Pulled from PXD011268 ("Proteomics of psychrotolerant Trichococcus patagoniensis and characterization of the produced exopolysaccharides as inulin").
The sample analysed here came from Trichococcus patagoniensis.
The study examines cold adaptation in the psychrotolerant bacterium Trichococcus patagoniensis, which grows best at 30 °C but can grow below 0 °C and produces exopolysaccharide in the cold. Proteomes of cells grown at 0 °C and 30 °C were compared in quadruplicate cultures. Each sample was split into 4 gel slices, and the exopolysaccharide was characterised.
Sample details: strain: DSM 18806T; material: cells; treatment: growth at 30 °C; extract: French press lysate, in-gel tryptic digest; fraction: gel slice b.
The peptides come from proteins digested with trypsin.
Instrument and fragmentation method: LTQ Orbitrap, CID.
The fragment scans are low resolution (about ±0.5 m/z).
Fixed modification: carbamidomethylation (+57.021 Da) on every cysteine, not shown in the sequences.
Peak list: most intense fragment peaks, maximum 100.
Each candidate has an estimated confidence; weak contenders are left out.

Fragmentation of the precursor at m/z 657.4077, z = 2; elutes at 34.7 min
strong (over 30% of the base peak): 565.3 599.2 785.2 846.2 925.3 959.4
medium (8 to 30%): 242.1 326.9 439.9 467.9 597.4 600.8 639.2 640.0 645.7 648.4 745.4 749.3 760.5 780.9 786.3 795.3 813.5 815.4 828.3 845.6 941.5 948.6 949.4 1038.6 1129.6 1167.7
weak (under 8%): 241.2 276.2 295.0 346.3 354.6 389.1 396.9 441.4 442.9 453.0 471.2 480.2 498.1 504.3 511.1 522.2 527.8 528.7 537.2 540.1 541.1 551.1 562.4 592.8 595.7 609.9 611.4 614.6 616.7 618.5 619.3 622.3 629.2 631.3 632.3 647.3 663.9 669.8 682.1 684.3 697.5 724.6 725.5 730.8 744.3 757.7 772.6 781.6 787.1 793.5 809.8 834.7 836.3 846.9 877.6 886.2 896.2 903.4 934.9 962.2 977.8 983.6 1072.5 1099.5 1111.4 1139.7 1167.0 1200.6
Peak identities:
242.1	b3
389.1	y3
504.3	y4
565.3	y10++
600.8	y11++
648.4	prec-H2O++
745.4	y6
828.3	y7-H2O
846.2	y7
925.3	b9
941.5	y8-H2O
959.4	y8
1038.6	b10
1072.5	y9
1129.6	y10
1167.7	b11
1200.6	y11
Possible peptides:
* LAGLITIKDIEK, firm, 99%
Share of listed intensity explained: 40%
Bond coverage: 10 of 11
Source protein: Inosine-5'-monophosphate dehydrogenase (guaB, A0A2T5IIF9)
Residues: 197-208
Taxon: Trichococcus patagoniensis
Neutral mass: 1312.801 Da
Order taken from the database: I7-K8